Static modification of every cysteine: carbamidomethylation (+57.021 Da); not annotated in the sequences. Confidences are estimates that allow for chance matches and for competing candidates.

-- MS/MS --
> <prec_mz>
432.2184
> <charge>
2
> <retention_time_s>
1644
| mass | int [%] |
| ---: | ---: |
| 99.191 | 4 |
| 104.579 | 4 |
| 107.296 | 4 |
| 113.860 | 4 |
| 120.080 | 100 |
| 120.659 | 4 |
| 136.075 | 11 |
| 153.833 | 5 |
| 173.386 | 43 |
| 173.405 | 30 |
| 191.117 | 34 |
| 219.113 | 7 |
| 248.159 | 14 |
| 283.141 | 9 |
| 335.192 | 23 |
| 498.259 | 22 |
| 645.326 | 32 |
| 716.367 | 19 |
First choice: FAFYSTK
Probability: 99%
Lower-ranked matches: n/a
Monoisotopic mass: 862.4225 Da; Precursor error: -0.3 ppm; Matched intensity: 71%; Backbone bonds with an ion: 5 of 6; Precursor neutral mass: 862.422 Da; Specificity: one end was not made by the enzyme
Ion assignments: 120.080 -> immonium F | 136.075 -> immonium Y | 191.117 -> a2 | 219.113 -> b2 | 248.159 -> y2 | 335.192 -> y3 | 498.259 -> y4 | 645.326 -> y5 | 716.367 -> y6

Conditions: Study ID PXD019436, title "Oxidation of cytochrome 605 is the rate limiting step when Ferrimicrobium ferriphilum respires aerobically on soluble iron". The sample comes from Ferrimicrobium acidiphilum DSM 19497. The sample: run type: fraction series; strain: DSM 19497; material: cells; fraction: basic reverse phase fraction 12. Protease used: trypsin. The spectra come from Orbitrap Fusion, and fragmentation was by HCD.